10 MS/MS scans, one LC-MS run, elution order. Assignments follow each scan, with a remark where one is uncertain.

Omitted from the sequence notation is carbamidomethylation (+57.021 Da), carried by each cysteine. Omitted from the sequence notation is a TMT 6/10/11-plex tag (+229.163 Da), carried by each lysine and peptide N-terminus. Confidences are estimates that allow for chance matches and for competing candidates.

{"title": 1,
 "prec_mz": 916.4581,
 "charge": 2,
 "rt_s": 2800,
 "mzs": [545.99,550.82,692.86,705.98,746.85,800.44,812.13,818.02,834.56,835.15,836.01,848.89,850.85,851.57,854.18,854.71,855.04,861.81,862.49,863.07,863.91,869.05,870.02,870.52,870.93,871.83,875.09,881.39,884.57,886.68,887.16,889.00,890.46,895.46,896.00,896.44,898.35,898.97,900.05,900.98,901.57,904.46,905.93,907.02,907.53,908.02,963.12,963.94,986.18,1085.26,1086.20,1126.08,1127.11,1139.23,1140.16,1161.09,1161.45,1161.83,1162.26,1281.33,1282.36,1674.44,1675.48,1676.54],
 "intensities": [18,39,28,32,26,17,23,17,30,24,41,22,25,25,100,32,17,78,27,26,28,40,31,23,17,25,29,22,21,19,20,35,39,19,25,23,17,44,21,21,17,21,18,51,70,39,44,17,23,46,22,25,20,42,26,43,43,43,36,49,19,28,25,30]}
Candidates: {"SCSEGNVYCGLK": "outside chance, 35%"}
Explained peaks: 705.98 y4 | 869.05 y5 | 1139.23 y8 | 692.86 b4 | 863.91 b6 | 963.12 b7 | 1126.08 b8 | 545.99 y3 or b3-H2O | 907.53 precursor-H2O^2 | 963.94 b7 iso1 | 1127.11 b8 iso1 | 1140.16 y8 iso1

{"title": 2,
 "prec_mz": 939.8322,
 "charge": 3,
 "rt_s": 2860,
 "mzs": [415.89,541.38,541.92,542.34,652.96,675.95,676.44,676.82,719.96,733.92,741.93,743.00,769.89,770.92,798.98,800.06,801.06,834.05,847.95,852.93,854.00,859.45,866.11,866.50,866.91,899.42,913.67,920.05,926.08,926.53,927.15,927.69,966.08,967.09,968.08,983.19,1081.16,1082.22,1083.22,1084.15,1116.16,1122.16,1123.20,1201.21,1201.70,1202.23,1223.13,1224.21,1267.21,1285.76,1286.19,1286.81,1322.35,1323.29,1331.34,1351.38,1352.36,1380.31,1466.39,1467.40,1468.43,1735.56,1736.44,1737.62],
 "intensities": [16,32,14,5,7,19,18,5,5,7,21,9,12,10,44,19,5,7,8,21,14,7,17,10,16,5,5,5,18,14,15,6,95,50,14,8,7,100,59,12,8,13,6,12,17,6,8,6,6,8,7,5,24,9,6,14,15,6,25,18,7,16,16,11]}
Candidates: unidentified

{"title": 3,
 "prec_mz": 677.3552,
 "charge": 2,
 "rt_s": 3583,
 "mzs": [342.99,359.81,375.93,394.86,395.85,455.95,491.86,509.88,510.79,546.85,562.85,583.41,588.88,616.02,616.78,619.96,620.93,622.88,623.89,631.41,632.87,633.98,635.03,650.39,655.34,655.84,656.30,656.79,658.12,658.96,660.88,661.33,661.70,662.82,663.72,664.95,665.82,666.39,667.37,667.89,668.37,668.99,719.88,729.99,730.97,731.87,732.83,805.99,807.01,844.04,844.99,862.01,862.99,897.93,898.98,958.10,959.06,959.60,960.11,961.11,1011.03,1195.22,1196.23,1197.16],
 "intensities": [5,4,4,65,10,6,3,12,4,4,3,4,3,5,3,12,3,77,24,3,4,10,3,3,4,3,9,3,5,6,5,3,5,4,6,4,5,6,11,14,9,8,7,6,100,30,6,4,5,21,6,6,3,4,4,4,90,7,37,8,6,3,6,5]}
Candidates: {"LICDIDGYR": "probable, 90%"}
Explained peaks: 394.86 y3 | 509.88 y4 | 622.88 y5 | 897.93 y7 | 1011.03 y8 | 342.99 b1 | 455.95 b2 | 616.02 b3 | 730.97 b4 | 844.04 b5 | 959.06 b6 | 491.86 y4-H2O | 667.89 precursor-H2O^2 | 395.85 y3 iso1 | 510.79 y4 iso1 | 623.89 y5 iso1 | 731.87 b4 iso1 | 844.99 b5 iso1

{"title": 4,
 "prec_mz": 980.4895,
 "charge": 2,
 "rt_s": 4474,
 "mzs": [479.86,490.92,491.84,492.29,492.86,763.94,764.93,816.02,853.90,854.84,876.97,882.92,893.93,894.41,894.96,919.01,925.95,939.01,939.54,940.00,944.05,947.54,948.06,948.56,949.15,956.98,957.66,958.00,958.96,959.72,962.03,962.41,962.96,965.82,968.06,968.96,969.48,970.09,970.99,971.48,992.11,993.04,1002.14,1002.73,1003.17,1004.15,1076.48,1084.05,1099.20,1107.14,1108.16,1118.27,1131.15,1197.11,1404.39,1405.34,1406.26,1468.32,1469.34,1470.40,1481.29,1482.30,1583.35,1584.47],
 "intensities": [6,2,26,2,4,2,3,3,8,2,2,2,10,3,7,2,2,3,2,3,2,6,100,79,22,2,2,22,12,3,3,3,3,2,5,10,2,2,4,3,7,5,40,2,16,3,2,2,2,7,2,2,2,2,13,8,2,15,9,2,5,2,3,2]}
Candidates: unidentified

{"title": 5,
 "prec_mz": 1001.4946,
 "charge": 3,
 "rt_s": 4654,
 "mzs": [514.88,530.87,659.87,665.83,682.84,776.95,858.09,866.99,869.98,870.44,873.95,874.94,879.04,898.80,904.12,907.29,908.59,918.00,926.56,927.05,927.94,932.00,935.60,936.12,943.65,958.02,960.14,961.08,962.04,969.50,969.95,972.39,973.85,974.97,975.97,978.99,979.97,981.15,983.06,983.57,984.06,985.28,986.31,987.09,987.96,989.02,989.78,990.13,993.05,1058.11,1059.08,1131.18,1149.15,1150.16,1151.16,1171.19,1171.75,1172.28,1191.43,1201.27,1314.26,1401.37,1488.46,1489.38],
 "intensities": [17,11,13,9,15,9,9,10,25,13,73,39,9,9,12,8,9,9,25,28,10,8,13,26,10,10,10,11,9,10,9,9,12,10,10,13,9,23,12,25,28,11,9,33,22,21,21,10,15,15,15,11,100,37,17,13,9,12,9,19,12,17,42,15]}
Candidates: {"N[Deamidated]ISDGFDGIPDNVDAALALPAHSYSGR": "uncertain, 40%"}
Explained peaks: 776.95 y7 | 873.95 y8 | 987.09 y9 | 1058.11 y10 | 1171.19 y11 | 879.04 y17^2 | 927.05 y18^2 | 983.57 y19^2 | 1171.75 y23^2 | 659.87 b4 | 978.99 b7 | 961.08 b7-H2O | 1131.18 b9-H2O | 907.29 b16-H2O^2 | 1149.15 b9 or b21^2 | 874.94 y8 iso1 | 979.97 b7 iso1 | 987.96 y9 iso1

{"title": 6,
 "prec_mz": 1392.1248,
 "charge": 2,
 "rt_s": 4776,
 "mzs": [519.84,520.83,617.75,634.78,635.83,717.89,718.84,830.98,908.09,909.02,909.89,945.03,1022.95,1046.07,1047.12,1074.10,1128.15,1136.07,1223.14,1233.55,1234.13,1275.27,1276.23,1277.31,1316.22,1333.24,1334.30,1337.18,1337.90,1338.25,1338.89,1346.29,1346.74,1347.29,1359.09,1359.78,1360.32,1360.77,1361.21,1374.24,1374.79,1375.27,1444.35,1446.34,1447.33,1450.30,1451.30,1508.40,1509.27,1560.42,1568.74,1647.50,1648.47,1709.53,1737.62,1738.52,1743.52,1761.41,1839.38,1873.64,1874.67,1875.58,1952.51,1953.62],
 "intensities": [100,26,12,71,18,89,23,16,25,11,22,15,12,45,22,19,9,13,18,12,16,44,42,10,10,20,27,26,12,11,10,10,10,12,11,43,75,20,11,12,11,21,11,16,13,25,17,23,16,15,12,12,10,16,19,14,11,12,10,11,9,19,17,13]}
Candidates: {"NCVDINECVLNSLLCDN[Deamidated]GQCR": "probable, 85%", "NCVDINECVLNSLLCDNGQ[Deamidated]CR": "outside chance, 5%"}
The site of the modification is ambiguous.
Explained peaks (best match): 519.84 y4 | 634.78 y5 | 909.89 y7 | 1022.95 y8 | 1136.07 y9 | 1223.14 y10 | 1337.18 y11 | 1450.30 y12 | 1709.53 y14 | 1952.51 y16 | 717.89 b4 | 830.98 b5 | 945.03 b6 | 1074.10 b7 | 1234.13 b8 | 1333.24 b9 | 1446.34 b10 | 1560.42 b11 | 1647.50 b12 | 1873.64 b14 | 1316.22 b9-NH3 | 1743.52 b13-NH3 | 1046.07 a7 | 520.83 y4 iso1 | 635.83 y5 iso1 | 718.84 b4 iso1 | 1447.33 b10 iso1 | 1451.30 y12 iso1 | 1648.47 b12 iso1 | 1874.67 b14 iso1 | 1953.62 y16 iso1

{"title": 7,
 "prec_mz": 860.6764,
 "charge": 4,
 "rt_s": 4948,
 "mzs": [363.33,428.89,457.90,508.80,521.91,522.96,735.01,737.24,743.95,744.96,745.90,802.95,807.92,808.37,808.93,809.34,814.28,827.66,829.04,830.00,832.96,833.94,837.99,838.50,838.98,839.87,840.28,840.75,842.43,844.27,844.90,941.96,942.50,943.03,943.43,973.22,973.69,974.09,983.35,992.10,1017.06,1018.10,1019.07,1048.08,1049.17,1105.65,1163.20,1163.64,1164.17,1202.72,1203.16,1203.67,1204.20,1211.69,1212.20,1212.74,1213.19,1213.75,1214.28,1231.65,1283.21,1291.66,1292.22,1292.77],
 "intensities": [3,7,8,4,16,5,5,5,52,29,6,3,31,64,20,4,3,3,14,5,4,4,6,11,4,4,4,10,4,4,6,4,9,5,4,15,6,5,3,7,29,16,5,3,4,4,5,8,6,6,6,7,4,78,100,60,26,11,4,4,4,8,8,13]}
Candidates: {"IN[Deamidated]GTQICPN[Deamidated]DLVAFHDFSSDLENVPHLR": "uncertain, 40%", "IN[Deamidated]GTQICPNDLVAFHDFSSDLEN[Deamidated]VPHLR": "outside chance, 25%", "IN[Deamidated]GTQ[Deamidated]ICPNDLVAFHDFSSDLENVPHLR": "outside chance, 20%"}
The site of the modification is ambiguous.
Explained peaks (best match): 521.91 y4 | 735.01 y6 | 832.96 y14^2 | 942.50 y16^2 | 1105.65 y19^2 | 1163.20 y20^2 | 1211.69 y21^2 | 808.37 y21^3 | 1292.22 y22^2 | 457.90 b2 | 743.95 b5 | 1017.06 b7 | 829.04 a6 | 522.96 y4 iso1 | 744.96 b5 iso1 | 1018.10 b7 iso1

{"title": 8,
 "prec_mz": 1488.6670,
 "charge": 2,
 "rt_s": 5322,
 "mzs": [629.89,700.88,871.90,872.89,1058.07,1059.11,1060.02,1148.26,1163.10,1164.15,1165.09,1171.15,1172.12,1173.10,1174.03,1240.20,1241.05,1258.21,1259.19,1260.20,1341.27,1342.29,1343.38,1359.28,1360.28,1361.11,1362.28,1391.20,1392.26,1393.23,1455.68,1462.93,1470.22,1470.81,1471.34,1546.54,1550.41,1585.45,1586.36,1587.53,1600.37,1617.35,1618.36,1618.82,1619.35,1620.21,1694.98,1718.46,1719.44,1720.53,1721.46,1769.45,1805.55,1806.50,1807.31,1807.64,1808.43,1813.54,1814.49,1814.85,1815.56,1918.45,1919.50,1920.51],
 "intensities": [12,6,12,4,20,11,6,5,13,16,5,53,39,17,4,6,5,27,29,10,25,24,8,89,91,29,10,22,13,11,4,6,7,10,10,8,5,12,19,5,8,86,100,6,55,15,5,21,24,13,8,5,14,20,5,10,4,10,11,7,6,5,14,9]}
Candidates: {"NDYSYWLSTPEPMPMSM[Oxidation]APITGEN": "outside chance, 25%", "NDYSYWLSTPEPMPM[Oxidation]SMAPITGEN": "outside chance, 20%", "NDYSYWLSTPEPMP[Oxidation]MSMAPITGEN": "outside chance, 10%"}
The site of the modification is ambiguous.
Explained peaks (best match): 629.89 y6 | 700.88 y7 | 1163.10 y11 | 1391.20 y13 | 1617.35 y15 | 1718.46 y16 | 1805.55 y17 | 1918.45 y18 | 1058.07 b6 | 1171.15 b7 | 1258.21 b8 | 1359.28 b9 | 1585.45 b11 | 1813.54 b13 | 1600.37 y15-NH3 | 1240.20 b8-H2O | 1341.27 b9-H2O | 1059.11 b6 iso1 | 1172.12 b7 iso1 | 1241.05 b8-H2O iso1 | 1360.28 b9 iso1 | 1392.26 y13 iso1 | 1618.36 y15 iso1 | 1719.44 y16 iso1 | 1814.49 b13 iso1

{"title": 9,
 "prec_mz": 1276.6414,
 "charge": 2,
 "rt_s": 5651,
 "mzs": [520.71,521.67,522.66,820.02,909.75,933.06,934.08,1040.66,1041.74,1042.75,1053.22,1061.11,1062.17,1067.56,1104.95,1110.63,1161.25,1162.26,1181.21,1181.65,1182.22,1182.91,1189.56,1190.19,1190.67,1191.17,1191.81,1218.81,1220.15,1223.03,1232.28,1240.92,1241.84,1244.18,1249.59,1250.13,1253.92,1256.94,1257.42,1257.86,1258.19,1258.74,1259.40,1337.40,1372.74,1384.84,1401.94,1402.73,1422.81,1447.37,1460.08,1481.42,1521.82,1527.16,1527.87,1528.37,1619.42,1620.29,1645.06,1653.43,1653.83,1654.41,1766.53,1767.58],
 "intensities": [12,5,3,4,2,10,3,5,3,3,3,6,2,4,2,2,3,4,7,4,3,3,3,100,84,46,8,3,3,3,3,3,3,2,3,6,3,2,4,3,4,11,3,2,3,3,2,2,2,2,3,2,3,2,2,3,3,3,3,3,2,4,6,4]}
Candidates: {"AGLYGEIGATGDFGDIGDTINLPG": "favoured, 75%"}
Explained peaks: 1619.42 y17 | 820.02 b6 | 933.06 b7 | 1061.11 b9 | 1162.26 b10 | 1481.42 b13 | 1653.43 b15 | 1766.53 b16 | 1053.22 y11-H2O | 934.08 b7 iso1 | 1062.17 b9 iso1 | 1620.29 y17 iso1 | 1767.58 b16 iso1

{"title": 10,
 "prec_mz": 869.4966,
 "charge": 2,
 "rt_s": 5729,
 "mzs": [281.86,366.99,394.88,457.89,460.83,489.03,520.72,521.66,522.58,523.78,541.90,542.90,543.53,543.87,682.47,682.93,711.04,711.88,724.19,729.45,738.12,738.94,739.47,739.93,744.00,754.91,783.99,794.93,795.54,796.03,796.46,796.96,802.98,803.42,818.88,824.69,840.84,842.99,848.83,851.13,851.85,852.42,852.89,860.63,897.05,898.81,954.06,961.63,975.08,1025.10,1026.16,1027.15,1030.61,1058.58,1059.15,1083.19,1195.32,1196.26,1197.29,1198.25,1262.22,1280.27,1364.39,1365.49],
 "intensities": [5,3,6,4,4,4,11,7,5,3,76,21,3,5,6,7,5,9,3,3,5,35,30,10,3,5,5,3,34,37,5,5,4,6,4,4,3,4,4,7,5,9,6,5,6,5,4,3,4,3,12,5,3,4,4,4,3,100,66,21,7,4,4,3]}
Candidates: {"EVPTGALEGLPALLE": "secure, 98%"}
Explained peaks: 541.90 y5 | 1280.27 y13 | 457.89 b2 | 783.99 b6 | 897.05 b7 | 1026.16 b8 | 1083.19 b9 | 1196.26 b10 | 1364.39 b12 | 542.90 y5 iso1 | 1027.15 b8 iso1 | 1197.29 b10 iso1 | 1365.49 b12 iso1

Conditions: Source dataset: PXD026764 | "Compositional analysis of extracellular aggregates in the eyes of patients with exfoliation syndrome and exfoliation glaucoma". The sample was sourced from Homo sapiens. Capsules decellularized, lysed in SDS, S-trap trypsin digestion, TMT 11-plex labeling, pH 9 reversed-phase step elution by ACN percentage, then low-pH C18 nanoLC on Orbitrap Fusion with MS3 reporter detection. Recorded for this sample: material: lens capsule; fraction: 23% acetonitrile elution step. Proteolytic enzyme: trypsin. Measured on Orbitrap Fusion (CID). Fragments were measured at unit resolution, so match them within 0.5 m/z.